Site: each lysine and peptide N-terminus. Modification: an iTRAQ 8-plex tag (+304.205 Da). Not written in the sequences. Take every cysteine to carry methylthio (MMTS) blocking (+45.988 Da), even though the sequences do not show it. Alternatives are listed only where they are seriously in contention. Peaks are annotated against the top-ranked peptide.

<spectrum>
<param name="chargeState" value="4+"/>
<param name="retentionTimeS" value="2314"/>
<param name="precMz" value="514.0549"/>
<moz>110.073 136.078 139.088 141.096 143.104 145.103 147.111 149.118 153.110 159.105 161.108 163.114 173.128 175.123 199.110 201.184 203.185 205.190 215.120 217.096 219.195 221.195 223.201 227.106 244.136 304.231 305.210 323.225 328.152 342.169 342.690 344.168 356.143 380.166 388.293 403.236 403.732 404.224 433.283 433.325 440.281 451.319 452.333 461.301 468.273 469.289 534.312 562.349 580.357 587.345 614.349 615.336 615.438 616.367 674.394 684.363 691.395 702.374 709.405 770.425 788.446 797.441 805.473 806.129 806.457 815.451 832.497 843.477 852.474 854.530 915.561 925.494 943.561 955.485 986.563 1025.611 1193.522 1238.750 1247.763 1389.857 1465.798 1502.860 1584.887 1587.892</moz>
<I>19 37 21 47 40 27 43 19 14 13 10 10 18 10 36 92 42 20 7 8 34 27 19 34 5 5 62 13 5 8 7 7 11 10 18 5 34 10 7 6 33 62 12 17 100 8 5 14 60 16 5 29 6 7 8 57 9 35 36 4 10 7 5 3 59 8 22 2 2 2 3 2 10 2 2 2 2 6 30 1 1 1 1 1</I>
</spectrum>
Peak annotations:
468.273 b1+
451.319 y1+
305.210 cleaved tag
580.357 y2+
806.457 y4+
684.363 b3-H2O+
136.078 imm Y
709.405 y3+
702.374 b3+
403.732 y4++
440.281 a1+
1247.763 b5+
615.336 b2+
587.345 a2+
562.349 y2-H2O+
356.143 internal PEE
788.446 y4-H2O+
691.395 y3-H2O+
674.394 a3+
815.451 b4+
797.441 b4-H2O+
1238.750 y5+
1584.887 b8-H2O+
Peptide matches: {"YFSLKPEEK": 0.99}
Elemental formula: C75[13C]21H153N20[15N]3O25
Monoisotopic mass: 2052.2024 Da
Explained intensity: 46%
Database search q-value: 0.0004
Organism: Homo sapiens

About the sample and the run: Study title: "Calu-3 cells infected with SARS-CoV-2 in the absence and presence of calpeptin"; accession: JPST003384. Origin (species): Homo sapiens. Sample details: strain: Calu-3; material: cells. Digestion enzyme: trypsin. Note that the instrument was TripleTOF 5600.